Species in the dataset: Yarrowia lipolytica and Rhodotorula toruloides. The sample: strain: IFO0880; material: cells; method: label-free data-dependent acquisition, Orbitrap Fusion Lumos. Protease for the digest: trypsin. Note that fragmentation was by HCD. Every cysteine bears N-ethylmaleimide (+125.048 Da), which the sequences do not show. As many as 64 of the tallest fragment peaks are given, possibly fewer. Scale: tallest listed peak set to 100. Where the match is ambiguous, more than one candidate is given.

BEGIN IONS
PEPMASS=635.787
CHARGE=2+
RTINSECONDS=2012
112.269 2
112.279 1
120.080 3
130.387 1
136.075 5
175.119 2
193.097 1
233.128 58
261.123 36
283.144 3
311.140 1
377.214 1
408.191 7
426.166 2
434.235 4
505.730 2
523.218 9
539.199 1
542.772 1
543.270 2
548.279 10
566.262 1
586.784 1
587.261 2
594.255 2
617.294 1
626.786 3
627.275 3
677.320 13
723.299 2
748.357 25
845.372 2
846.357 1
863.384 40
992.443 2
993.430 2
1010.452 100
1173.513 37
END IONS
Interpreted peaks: 175.119 [y(1)]; 377.214 [y(3)]; 434.235 [y(4)]; 548.279 [y(5)]; 677.320 [y(6)]; 748.357 [y(7)]; 863.384 [y(8)]; 1010.452 [y(9)]; 505.730 [y(9)^2+]; 1173.513 [y(10)]; 587.261 [y(10)^2+]; 261.123 [b(2)]; 408.191 [b(3)]; 523.218 [b(4)]; 594.255 [b(5)]; 723.299 [b(6)]; 845.372 [y(8)-H2O]; 846.357 [y(8)-NH3]; 992.443 [y(9)-H2O]; 993.430 [y(9)-NH3]; 233.128 [a(2)]; 566.262 [a(5)]; 626.786 [parent-H2O^2+]; 627.275 [parent-NH3^2+]; 283.144 [int YF-CO]; 311.140 [int YF]; 426.166 [int YFD]; 120.080 [imm F]; 136.075 [imm Y]
Top hit: PYFDAENGTTR
Match confidence: 0.99
Competing matches: none in contention
Theoretical neutral mass: 1269.5626 Da
Share of listed intensity explained: 97%
Backbone bonds with an ion: 9 of 10
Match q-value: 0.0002
Organism: Rhodotorula toruloides
Precursor neutral mass: 1269.559 Da
Stretches of unproven order: none